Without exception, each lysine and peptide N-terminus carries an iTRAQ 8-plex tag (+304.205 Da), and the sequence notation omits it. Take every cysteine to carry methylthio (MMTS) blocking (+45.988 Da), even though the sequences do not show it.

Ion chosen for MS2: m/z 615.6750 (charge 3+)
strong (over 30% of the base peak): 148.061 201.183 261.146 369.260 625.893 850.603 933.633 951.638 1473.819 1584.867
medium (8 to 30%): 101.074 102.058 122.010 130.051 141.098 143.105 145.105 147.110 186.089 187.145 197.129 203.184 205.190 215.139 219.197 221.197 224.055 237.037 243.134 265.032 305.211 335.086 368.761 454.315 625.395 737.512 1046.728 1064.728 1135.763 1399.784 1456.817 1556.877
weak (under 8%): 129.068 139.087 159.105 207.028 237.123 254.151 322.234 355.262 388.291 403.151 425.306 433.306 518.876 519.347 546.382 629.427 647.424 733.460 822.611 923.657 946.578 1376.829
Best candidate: KITIADCGQLE (99%)
Mods: only the fixed ones
Elemental formula: C65[13C]14H137N19[15N]2O24S2
Precursor mass error: +1.9 ppm
Backbone bonds with an ion: 10 of 10
Protein match: Peptidyl-prolyl cis-trans isomerase A (PPIA, P62937)
Position in protein: 155-165
Species: Homo sapiens
Precursor neutral mass: 1844.003 Da
Order taken from the database: none
Assignments: y1-H2O 130.051 | y1 148.061 | internal GQ 186.089 | internal IT-CO 187.145 | internal IT-H2O 197.129 | internal IT 215.139 | internal DC-CO 237.037 | y2-H2O 243.134 | y2 261.146 | internal DC 265.032 | whole tag 305.211 | internal CGQ 335.086 | b1 2+ 369.260 | b6 2+ 625.893 | b1 737.512 | a2 822.611 | b2 850.603 | a3 923.657 | b3-H2O 933.633 | b3 951.638 | b4-H2O 1046.728 | b4 1064.728 | b5 1135.763 | b7 1399.784 | b8 1456.817 | a9 1556.877 | b9 1584.867

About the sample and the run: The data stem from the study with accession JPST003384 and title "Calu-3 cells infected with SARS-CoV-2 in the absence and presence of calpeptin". This one is from Homo sapiens. Cell lysate proteins digested and fractionated (apparently cation exchange, CEX fractions); 85 min LC gradient on a TripleTOF 5600. Sample conditions: strain: Calu-3; material: cells. Proteins were digested with trypsin. MS used: TripleTOF 5600.